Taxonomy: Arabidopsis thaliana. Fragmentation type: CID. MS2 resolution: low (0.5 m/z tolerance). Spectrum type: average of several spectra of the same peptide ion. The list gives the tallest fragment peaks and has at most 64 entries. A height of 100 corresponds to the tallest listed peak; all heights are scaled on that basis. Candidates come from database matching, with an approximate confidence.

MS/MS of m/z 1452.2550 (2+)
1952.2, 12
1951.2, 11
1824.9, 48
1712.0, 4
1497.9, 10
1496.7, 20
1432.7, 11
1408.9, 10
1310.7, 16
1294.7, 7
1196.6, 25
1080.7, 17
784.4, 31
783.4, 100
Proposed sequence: (itraq8)-IGGVIGYDNTLWNGSVVAPPDAPMR (highly likely)
PTMs: an iTRAQ 8-plex tag on the N-terminus; Source protein: Caffeoyl-CoA O-methyltransferase 1 (CCOAOMT1, O49499); Stretches of unproven order: I1-I5, G6-D8, N9-T10, G14-V16, V17-A18, P19-R25
Ions assigned:
783.4,y7
784.4,y7 isotope
1080.7,y20++
1196.6,y12
1294.7,b10
1310.7,y13
1496.7,y14
1497.9,y14 isotope
1824.9,y17
1951.2,b16
1952.2,b16 isotope